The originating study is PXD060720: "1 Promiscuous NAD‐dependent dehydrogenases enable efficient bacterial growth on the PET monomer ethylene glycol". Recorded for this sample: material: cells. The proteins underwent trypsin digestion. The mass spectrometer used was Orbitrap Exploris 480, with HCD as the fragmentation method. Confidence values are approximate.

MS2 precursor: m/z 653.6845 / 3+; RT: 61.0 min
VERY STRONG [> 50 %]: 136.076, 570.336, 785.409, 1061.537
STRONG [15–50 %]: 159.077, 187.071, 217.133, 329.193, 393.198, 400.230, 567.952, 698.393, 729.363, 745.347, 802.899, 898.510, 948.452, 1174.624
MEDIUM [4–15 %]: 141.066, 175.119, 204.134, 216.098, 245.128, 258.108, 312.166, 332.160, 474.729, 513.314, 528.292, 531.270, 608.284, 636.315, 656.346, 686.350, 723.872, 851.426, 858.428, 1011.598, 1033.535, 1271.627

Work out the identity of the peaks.
- y1, 175.119
- y3, 329.193
- y4, 400.230
- y5, 513.314
- y6, 570.336
- y7, 698.393
- y9, 898.510
- y10, 1011.598
- b5, 528.292
- b6, 656.346
- b7 2+, 393.198
- b8, 948.452
- b8 2+, 474.729
- b9, 1061.537
- b9 2+, 531.270
- b10, 1174.624
- b13 2+, 723.872
- y3-NH3, 312.166
- b12-H2O 2+, 686.350
- a9, 1033.535
- SQ internal, 216.098
- imm(Y), 136.076

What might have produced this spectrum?
RANSVQEYLISQGIAPGR, probability 99%
Likely interfering peptide: GEAPFSVDANLLHTSSEGK (3+, m/z 653.65): b2 187.071, y2 204.134, b3 258.108, y6 608.284, y7 745.347, y8 858.428, y12 1271.627